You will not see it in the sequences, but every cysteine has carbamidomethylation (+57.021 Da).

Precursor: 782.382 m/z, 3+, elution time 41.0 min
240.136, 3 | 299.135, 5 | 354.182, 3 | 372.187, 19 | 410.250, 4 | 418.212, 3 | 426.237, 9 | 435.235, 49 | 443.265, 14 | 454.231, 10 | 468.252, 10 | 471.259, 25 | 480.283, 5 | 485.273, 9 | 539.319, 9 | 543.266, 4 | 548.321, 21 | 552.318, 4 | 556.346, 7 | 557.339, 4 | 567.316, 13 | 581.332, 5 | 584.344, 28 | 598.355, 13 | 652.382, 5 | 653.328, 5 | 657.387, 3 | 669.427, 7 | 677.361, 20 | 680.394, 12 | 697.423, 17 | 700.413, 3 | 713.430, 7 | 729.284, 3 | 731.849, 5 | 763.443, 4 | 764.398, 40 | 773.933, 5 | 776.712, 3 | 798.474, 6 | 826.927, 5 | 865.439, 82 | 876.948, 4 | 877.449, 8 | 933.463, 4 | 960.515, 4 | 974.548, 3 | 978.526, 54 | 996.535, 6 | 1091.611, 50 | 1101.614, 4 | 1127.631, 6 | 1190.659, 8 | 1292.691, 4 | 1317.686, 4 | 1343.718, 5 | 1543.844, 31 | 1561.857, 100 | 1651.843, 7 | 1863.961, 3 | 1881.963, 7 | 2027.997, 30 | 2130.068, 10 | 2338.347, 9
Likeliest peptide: TNTFETTDYGLQNFELAKPR, 90%
Modifications: none; Chemical formula: C104H157N27O35; Share of listed intensity explained: 6%; Cleavages seen: 6 of 19; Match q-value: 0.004; Source protein: Hypothetical lipoprotein (Fjoh_2958, A5FFP7); Position in protein: 585-604; Order not fixed by the main ion series: T1-N2, T3-F4, T7-Q12, N13-F14, E15-R20
Peak identities:
299.135 b3-H2O
713.430 y6
776.712 precursor-NH3^3
876.948 y15^2
877.449 y15^2 iso1
974.548 y8
1651.843 y14
1881.963 y16
2130.068 y18
Likely also present: VTGNVLLTSEIPYR [z=2] - b4 372.187, y3 435.235, b5 471.259, y4 548.321, b6 584.344, y5 677.361, b7 697.423, y6 764.398, b8 798.474, y7 865.439, y8 978.526, y9 1091.611, b11 1127.631

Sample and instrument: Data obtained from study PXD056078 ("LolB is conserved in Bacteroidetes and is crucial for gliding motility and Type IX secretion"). The biological material was derived from Flavobacterium johnsoniae. The digestion used trypsin. Run on timsTOF Pro.